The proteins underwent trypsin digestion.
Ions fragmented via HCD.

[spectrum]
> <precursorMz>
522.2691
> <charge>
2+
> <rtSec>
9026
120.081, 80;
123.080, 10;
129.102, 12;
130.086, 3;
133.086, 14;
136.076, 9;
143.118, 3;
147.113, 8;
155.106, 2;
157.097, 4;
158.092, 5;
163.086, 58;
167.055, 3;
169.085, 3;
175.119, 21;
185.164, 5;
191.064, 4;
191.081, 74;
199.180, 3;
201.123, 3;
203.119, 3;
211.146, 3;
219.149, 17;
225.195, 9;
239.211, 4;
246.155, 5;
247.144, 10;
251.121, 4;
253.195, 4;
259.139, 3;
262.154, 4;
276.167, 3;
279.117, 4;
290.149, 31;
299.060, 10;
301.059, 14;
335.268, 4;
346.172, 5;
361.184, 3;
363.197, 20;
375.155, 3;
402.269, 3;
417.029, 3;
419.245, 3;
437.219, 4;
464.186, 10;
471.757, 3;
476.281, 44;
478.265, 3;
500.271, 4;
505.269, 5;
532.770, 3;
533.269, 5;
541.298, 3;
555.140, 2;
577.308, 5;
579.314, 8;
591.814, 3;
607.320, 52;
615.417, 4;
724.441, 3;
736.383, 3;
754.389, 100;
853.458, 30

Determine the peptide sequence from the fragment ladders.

The precursor at m/z 522.2691 with charge 2+ has a neutral mass of 1042.524 Da.

y ladder from the C-terminus, baseline water + proton = 19.018:
y1 175.119: +156.101 = R
y2 276.167: +101.048 = T
y3 363.197: +87.030 = S
y4 476.281: +113.084 = L/I
y5 607.320: +131.039 = M
y6 754.389: +147.069 = F
y7 853.458: +99.069 = V
Final y -> MH+: 190.07 = F with the terminal +43.01

Starting from a proton (1.007), the b series reads from the N-terminus:
b1 191.081: +190.074 = F with the terminal +43.01
b2 290.149: +99.068 = V
b3 437.219: +147.070 = F

The peptide in the match is (carb)-FVFMLSTR, at 1042.527 Da by calculation. Caveat: nothing in these steps tells L from I.

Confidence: high, 99%
Fragment matches:
175.119 y(1)
276.167 y(2)
363.197 y(3)
476.281 y(4)
607.320 y(5)
754.389 y(6)
853.458 y(7)
191.081 b(1)
290.149 b(2)
437.219 b(3)
158.092 y(1)-NH3
259.139 y(2)-NH3
346.172 y(3)-NH3
736.383 y(6)-H2O
163.086 a(1)
262.154 a(2)
201.123 internal-LS
219.149 internal-VF-CO
247.144 internal-VF
251.121 internal-FM-CO
279.117 internal-FM
120.081 imm F